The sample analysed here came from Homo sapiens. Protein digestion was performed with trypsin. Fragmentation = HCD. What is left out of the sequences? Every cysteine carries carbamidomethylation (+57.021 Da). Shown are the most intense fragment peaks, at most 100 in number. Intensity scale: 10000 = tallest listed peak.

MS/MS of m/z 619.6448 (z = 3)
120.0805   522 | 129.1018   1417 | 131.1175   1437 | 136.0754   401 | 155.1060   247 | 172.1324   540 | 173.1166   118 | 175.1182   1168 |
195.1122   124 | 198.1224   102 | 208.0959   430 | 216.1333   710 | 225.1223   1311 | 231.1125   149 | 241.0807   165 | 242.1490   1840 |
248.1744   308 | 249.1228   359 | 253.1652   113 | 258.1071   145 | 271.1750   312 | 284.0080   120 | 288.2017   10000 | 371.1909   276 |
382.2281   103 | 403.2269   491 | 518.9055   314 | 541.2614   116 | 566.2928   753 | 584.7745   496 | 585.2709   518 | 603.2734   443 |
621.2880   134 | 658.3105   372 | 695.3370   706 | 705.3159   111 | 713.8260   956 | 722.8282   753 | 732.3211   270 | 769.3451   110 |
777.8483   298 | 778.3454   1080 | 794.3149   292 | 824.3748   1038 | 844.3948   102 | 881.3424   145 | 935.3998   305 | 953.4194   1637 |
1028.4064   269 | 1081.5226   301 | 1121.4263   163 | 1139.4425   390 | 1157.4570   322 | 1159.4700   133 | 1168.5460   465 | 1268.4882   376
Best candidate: (+43.01)-KLQEFSKEEEYDIR
Reliability: 0.90
PTMs: carbamylation on the N-terminus | Formula: C81H125N21O29 | Precursor mass error: +9.3 ppm | Explained intensity: 71% | Cleavages seen: 11 of 13 | Observed mass: 1855.913 Da | Order not fixed by the main ion series: K1-Q3
Ion assignments: 175.1182 is y1 | 288.2017 is y2 | 403.2269 is y3 | 566.2928 is y4 | 695.3370 is y5 | 824.3748 is y6 | 953.4194 is y7 | 1081.5226 is y8 | 541.2614 is y8++ | 1168.5460 is y9 | 584.7745 is y9++ | 658.3105 is y10++ | 722.8282 is y11++ | 271.1750 is y2-NH3 | 935.3998 is y7-H2O | 713.8260 is y11-H2O++ | 777.8483 is y12-H2O++ | 778.3454 is y12-NH3++ | 198.1224 is b3-H2O++ | 216.1333 is int(SK) | 242.1490 is int(LQ) | 258.1071 is int(QE) | 371.1909 is int(LQE) | 120.0805 is immonium F | 136.0754 is immonium Y | 585.2709 is y9++ 13C